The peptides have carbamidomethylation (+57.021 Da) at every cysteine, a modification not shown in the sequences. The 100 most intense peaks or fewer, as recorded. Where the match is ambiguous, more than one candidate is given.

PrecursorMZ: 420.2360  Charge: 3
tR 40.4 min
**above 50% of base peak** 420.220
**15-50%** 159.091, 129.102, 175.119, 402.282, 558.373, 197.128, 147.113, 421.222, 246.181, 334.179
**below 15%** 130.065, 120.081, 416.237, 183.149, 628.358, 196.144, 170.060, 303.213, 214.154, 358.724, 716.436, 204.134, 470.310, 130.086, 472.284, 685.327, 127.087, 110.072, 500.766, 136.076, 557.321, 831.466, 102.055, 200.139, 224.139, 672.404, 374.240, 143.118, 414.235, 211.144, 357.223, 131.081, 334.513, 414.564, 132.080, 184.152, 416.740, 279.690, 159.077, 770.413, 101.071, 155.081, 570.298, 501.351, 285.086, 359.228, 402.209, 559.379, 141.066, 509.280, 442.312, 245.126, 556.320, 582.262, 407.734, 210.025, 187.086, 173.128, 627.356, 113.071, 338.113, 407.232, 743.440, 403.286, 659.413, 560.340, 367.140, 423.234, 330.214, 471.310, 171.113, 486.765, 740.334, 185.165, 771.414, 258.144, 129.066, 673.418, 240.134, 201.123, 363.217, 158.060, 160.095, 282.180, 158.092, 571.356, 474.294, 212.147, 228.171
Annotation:
* 101.071 = a1
* 158.092 = y1-NH3
* 159.091 = W immonium
* 160.095 = W immonium 13C
* 175.119 = y1
* 214.154 = a2
* 224.139 = b2-H2O
* 240.134 = internal-TGV-H2O
* 258.144 = internal-TGV
* 279.690 = y5++
* 303.213 = y2
* 330.214 = y6++
* 358.724 = y7++
* 359.228 = y7++ 13C
* 402.282 = y3
* 403.286 = y3 13C
* 407.232 = y8-H2O++
* 414.235 = precursor-H2O+++
* 414.564 = precursor-NH3+++
* 416.237 = y8++
* 416.740 = y8++ 13C
* 500.766 = y9-NH3++
* 501.351 = y4
* 509.280 = y9++
* 558.373 = y5
* 559.379 = y5 13C
* 582.262 = b5-H2O
* 659.413 = y6
* 716.436 = y7
* 740.334 = b7-H2O
* 831.466 = y8
Candidate sequences:
1. QLWDGTGVVKR | 99%
Modifications: none; Elemental formula: C56H91N17O16; Monoisotopic mass: 1257.6830 Da; Error: +2.5 ppm; Intensity explained: 31%; Cleavages seen: 9 of 10; Protein match: L-amino-acid oxidase (IL4I1, Q96RQ9); Residues: 433-443; Taxon: Homo sapiens; Neutral mass: 1257.686 Da

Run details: Source organism: Homo sapiens. Sample conditions: material: ejaculated spermatozoa. Proteolytic enzyme: trypsin. For these spectra the fragmentation method was HCD.